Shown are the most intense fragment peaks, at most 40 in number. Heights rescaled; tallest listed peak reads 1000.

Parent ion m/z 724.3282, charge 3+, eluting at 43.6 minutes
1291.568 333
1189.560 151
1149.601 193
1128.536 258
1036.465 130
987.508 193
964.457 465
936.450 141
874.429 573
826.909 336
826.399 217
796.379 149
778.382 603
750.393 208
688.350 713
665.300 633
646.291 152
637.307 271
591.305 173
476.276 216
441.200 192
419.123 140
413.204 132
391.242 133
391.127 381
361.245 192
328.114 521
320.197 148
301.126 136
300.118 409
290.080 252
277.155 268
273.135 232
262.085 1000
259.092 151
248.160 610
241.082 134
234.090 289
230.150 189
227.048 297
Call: TC[+57.0215]EEPASSGAH[+57.0215]IWPDDITK
Assignment confidence: 0.65
Competing matches: none found
Peak annotations:
b2 262.085
y6 688.350
y2 248.160
y7 874.429
int PDD 328.114
b3 391.127
a2 234.090
y15++ 826.399
y4 476.276
y8 987.508
int PDDI 441.200
y3 361.245
y2-H2O 230.150
y5 591.305
int C[+57.0215]EE 419.123

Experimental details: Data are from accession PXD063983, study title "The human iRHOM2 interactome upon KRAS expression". The sample was sourced from Homo sapiens. The sample: material: cells (anti-HA immunoprecipitate); genotype: HA-iRhom2 wild type; treatment: KRAS G12V expression; medium: DMEM high glucose with 10% FBS; extract: anti-HA pull-down, on-bead tryptic digest. The protein sample was treated with trypsin for digestion. Fragmentation by HCD; spectra measured on Q Exactive.